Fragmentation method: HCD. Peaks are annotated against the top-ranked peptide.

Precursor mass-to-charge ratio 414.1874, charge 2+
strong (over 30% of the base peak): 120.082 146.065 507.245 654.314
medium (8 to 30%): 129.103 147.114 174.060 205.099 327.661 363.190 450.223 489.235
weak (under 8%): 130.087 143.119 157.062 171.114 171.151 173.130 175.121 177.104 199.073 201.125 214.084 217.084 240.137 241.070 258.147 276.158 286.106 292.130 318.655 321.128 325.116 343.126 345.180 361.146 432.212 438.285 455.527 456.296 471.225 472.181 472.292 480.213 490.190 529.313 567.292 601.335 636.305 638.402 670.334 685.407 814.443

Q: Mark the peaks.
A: 147.114 (y1); 276.158 (y2); 363.190 (y3); 450.223 (y4); 507.245 (y5); 654.314 (y6); 327.661 (y6 2+); 174.060 (b1); 321.128 (b2); 129.103 (y1-H2O); 130.087 (y1-NH3); 258.147 (y2-H2O); 345.180 (y3-H2O); 432.212 (y4-H2O); 489.235 (y5-H2O); 636.305 (y6-H2O); 318.655 (y6-H2O 2+); 146.065 (a1); 177.104 (FG-CO internal); 199.073 (SE-H2O internal); 205.099 (FG internal); 217.084 (SE internal); 292.130 (FGS internal); 120.082 (immonium F)

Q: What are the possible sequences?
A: (+42.01)-MFGSSEK 99%